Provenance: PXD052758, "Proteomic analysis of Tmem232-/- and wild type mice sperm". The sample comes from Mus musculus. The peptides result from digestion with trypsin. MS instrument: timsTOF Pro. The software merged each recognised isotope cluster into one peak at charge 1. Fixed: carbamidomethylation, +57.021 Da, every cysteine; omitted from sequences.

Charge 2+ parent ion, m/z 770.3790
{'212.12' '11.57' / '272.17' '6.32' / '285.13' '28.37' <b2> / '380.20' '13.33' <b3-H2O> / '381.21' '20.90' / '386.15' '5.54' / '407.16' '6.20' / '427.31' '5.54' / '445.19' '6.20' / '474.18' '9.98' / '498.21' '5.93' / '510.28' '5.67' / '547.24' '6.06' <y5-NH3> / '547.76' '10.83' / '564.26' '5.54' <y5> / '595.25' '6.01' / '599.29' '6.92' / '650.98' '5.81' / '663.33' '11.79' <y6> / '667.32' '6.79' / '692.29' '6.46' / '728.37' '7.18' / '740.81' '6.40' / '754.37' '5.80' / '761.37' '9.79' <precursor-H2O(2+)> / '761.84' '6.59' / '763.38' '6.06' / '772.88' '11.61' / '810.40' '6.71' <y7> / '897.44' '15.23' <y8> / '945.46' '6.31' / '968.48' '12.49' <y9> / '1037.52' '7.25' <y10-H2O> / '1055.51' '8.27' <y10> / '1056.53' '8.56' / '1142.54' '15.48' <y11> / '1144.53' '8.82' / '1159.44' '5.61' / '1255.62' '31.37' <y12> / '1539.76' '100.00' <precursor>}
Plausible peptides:
#1 HFISSASFVSNTSR	secure, 99%
Calculated mass: 1538.7478 Da; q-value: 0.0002; Taxon: Mus musculus; Residues whose order the peaks leave open: H1-F2, S10-R14